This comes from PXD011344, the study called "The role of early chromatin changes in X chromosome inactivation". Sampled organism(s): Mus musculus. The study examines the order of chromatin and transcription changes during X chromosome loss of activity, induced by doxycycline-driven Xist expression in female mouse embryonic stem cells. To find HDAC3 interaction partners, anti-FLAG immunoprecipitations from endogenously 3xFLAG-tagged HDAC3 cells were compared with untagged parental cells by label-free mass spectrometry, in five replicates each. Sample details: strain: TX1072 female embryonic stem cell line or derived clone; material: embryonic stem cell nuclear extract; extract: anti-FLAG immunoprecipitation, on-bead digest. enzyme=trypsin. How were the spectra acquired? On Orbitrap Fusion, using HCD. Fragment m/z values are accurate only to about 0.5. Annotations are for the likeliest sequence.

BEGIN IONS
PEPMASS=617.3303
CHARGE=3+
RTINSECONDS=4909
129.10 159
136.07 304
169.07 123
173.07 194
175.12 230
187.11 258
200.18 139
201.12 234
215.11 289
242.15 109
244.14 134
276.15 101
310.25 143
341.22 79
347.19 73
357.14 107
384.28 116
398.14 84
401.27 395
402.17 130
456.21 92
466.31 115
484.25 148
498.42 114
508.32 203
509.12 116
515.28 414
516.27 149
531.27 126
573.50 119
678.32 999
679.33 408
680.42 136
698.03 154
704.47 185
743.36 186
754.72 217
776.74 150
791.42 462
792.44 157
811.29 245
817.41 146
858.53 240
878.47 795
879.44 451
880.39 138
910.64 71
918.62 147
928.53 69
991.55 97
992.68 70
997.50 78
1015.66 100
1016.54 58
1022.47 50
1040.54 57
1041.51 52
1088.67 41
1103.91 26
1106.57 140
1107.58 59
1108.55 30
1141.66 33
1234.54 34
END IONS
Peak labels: 129.10 = y(1)-H2O, 242.15 = y(2)-H2O, 276.15 = b(2), 347.19 = y(3), 508.32 = y(9)++ or b(10)-H2O++, 573.50 = y(5), 704.47 = y(6), 743.36 = b(14)-H2O++, 817.41 = y(7), 918.62 = y(8), 1015.66 = y(9), 1016.54 = y(9) 13C, 1141.66 = y(11)-H2O
Candidate: FQNTEAGSPTIMLLSLK, 0.90; alternatively ITISSLQDLSIYNPER with an M+1 precursor, 0.05
Monoisotopic mass: 1848.9655 Da
Explained intensity: 14%
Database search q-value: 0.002
Taxon: Mus musculus
Measured neutral mass: 1848.969 Da
Residues whose order the peaks leave open: F1-Q2, N3-S8, S15-K17